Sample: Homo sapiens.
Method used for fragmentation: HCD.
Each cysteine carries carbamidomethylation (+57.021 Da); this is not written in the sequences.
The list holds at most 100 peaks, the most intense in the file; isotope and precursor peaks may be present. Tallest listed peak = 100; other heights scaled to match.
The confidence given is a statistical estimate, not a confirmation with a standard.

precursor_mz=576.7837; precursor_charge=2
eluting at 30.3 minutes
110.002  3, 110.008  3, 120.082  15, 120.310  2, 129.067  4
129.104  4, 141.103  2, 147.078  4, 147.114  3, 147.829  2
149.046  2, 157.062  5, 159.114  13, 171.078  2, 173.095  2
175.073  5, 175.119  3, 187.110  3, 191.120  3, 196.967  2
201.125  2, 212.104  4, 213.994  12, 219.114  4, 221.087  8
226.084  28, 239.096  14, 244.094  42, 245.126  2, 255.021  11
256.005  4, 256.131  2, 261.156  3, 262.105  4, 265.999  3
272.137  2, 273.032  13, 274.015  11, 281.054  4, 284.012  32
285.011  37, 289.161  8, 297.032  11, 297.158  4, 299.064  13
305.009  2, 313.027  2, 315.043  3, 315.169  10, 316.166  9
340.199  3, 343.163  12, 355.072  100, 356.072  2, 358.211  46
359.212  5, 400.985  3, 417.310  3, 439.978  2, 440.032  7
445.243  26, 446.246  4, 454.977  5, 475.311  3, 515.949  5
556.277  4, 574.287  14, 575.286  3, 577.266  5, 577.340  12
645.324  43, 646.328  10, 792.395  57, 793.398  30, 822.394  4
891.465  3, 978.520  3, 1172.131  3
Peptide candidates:
1. SSSVFAESPGGK (secure, 99%)
Modifications: none
Intensity explained: 44%
Bonds covered: 9 of 11
Source protein: SRC kinase signaling inhibitor 1 (SRCIN1, Q9C0H9)
Species: Homo sapiens
Observed mass: 1151.553 Da
Residues the ladder does not order: none
Fragment annotation:
imm. F	120.082
y1-H2O	129.104
a2	147.078
y1	147.114
b2-H2O	157.062
b2	175.073
y2-NH3	187.110
int PGG	212.104
b3-H2O	244.094
y3	261.156
b3	262.105
y4-H2O	340.199
b4-H2O	343.163
y4	358.211
y4 13C	359.212
y5	445.243
y5 13C	446.246
y6-H2O	556.277
y6	574.287
y6 13C	575.286
y7	645.324
y7 13C	646.328
y8	792.395
y8 13C	793.398
y9	891.465